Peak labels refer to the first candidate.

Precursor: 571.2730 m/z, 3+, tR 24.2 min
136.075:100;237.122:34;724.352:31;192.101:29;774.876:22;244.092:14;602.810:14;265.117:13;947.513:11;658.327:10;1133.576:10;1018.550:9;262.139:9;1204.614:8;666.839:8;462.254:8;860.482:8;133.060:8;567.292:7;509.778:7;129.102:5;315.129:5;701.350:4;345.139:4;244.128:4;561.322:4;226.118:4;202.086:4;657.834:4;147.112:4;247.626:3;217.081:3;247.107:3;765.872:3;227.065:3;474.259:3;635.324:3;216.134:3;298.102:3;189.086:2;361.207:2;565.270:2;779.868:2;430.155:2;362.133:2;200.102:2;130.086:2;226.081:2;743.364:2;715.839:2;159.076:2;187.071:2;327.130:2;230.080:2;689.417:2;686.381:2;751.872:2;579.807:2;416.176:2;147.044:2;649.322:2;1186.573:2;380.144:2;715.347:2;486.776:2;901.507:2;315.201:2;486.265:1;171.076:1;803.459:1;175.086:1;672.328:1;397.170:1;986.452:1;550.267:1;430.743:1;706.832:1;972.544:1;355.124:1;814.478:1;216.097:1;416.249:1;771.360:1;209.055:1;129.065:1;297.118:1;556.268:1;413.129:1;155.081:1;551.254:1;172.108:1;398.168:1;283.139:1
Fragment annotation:
* 147.112 = y1 +K
* 262.139 = y2 +S[+27.9949]
* 361.207 = y3 +V
* 462.254 = y4 +T
* 561.322 = y5 +V
* 689.417 = y6 +K
* 803.459 = y7 +N
* 860.482 = y8 +G
* 430.743 = y8²⁺
* 947.513 = y9 +S
* 474.259 = y9²⁺
* 1018.550 = y10 +A
* 509.778 = y10²⁺
* 1133.576 = y11 +D
* 567.292 = y11²⁺
* 1204.614 = y12 +A
* 602.810 = y12²⁺
* 666.839 = y13²⁺ +Q
* 724.352 = y14²⁺ +D
* 774.876 = y15²⁺ +T
* 265.117 = b2 +YT
* 380.144 = b3 +D
* 129.102 = y1-H2O
* 130.086 = y1-NH3
* 244.128 = y2-H2O
* 657.834 = y13-H2O²⁺
* 658.327 = y13-NH3²⁺
* 715.347 = y14-H2O²⁺
* 715.839 = y14-NH3²⁺
* 765.872 = y15-H2O²⁺
* 247.107 = b2-H2O
* 362.133 = b3-H2O
* 237.122 = a2
* 565.270 = precursor-H2O³⁺
* 159.076 = internal-AS
* 172.108 = internal-QA-CO
* 187.071 = internal-AD
* 189.086 = internal-TD-CO
* 200.102 = internal-QA
* 216.097 = internal-ASG
* 217.081 = internal-TD
* 244.092 = internal-DQ
* 315.129 = internal-DQA
* 327.130 = internal-TDQ-H2O
* 345.139 = internal-TDQ
* 416.176 = internal-TDQA
* 430.155 = internal-DQAD
* 136.075 = Imm-Y
Peptide: YTDQADASGNKVTVS[+27.9949]K
Certainty: good, 90%
Chemical formula: C71H114N20O29 | Calculated monoisotopic mass: 1710.8061 Da | Explained intensity: 78% | Bond coverage: 15 of 15 | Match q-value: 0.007 | Protein match: Uncharacterized protein (NVIE_016740, A0A060HS03)

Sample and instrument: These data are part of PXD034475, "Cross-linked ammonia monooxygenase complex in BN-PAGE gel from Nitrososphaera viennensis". The biological material was derived from Nitrososphaera viennensis EN76. The study investigates the subunit composition and structure of the archaeal ammonia monooxygenase (AMO) complex. This dataset holds the in-gel DSSO cross-linking of the AMO band cut from a blue-native PAGE gel of Nitrososphaera viennensis membrane extracts, one sample measured with and without FAIMS at several compensation voltages. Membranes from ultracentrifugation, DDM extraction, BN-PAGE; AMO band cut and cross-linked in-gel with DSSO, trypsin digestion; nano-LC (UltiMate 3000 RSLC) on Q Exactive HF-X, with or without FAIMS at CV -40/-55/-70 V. Sample details: strain: EN76; material: membrane protein complex (ammonia monooxygenase band); treatment: DSSO cross-linking; medium: freshwater medium with ammonium chloride and pyruvate, continuous culture; extract: DDM membrane extract, BN-PAGE band 7. The proteins were cleaved with trypsin. Fragmentation was carried out by HCD.